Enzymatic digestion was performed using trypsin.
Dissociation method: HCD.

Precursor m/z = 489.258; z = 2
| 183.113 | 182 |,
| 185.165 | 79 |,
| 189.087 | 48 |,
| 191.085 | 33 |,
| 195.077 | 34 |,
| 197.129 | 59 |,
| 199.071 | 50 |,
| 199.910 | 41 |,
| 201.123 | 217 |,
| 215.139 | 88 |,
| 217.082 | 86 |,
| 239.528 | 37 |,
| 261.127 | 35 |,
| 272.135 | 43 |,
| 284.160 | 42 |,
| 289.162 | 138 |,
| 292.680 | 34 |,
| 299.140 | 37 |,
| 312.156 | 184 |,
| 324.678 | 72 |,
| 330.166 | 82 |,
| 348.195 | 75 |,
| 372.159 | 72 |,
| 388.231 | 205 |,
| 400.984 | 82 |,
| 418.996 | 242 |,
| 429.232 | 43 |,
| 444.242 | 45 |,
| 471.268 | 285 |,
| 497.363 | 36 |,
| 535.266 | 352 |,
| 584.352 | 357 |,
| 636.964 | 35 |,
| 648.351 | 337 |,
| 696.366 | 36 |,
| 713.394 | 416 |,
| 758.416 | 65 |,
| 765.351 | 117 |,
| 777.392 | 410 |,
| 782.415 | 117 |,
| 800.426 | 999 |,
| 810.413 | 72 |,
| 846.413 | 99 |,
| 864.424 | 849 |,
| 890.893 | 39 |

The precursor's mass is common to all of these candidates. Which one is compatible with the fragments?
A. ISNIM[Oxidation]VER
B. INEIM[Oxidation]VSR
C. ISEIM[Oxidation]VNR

Chosen: C (ISEIM[Oxidation]VNR).

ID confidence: 99%
Ion assignments:
  289.162 y2
  388.231 y3
  535.266 y4
  648.351 y5
  324.678 y5(2+)
  777.392 y6
  864.424 y7
  201.123 b2
  330.166 b3
  272.135 y2-NH3
  471.268 y4-CH4SO
  584.352 y5-CH4SO
  292.680 y5-CH4SO(2+)
  713.394 y6-CH4SO
  800.426 y7-CH4SO
  846.413 y7-H2O
  183.113 b2-H2O
  312.156 b3-H2O
  189.087 SE-CO internal
  199.071 SE-H2O internal
  217.082 SE internal
  261.127 IM[Oxidation] internal